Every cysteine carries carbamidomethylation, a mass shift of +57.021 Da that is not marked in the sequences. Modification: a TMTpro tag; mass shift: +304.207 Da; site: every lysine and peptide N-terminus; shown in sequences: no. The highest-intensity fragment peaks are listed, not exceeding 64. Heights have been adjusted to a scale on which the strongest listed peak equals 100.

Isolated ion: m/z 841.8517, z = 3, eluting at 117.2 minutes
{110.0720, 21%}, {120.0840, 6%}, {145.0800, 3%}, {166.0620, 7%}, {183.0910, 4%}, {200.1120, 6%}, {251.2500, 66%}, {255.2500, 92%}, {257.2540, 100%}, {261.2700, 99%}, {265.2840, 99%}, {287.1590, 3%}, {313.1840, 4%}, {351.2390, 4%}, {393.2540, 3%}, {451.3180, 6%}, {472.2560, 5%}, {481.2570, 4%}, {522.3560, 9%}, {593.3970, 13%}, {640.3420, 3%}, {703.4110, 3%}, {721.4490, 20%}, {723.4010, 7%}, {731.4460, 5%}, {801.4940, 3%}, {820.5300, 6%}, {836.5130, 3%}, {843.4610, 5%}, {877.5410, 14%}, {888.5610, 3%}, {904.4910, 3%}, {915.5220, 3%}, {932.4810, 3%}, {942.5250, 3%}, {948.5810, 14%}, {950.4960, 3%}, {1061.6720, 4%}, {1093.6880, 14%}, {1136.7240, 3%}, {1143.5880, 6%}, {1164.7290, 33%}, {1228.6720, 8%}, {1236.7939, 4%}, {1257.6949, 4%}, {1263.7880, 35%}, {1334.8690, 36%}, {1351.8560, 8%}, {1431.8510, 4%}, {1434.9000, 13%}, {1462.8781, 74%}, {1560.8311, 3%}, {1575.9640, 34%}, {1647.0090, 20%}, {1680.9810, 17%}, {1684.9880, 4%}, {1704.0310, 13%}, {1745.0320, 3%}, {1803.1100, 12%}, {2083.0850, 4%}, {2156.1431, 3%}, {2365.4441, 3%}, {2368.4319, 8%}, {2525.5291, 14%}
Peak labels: {"y1": 451.3180, "y2": 522.3560, "y3": 593.3970, "y4": 721.4490, "y5": 820.5300, "y6": 877.5410, "y7": 948.5810, "y8": 1061.6720, "b5": 1093.6880, "a6": 1136.7240, "b6": 1164.7290, "b7": 1263.7880, "a9": 1434.9000, "b9": 1462.8781, "b10": 1575.9640, "b11": 1647.0090, "b12": 1704.0310, "b13": 1803.1100}
Peptide: KGDALAVAQLAGVQAAK, probability 0.99
Elemental formula: C94[13C]21H198N24[15N]6O31
Theoretical neutral mass: 2522.5366 Da
Intensity explained: 32%
Measured neutral mass: 2522.533 Da
Residues the ladder does not order: K1-L5, A8-Q9

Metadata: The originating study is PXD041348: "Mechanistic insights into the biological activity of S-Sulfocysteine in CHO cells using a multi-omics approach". The sample was sourced from Cricetulus griseus. The sample: run type: fraction series; strain: CHO-K1 GS; material: cells; extract: tryptic peptides, high pH reversed-phase fraction; fraction: fraction 4. Protease: trypsin. Acquisition was done on timsTOF Pro.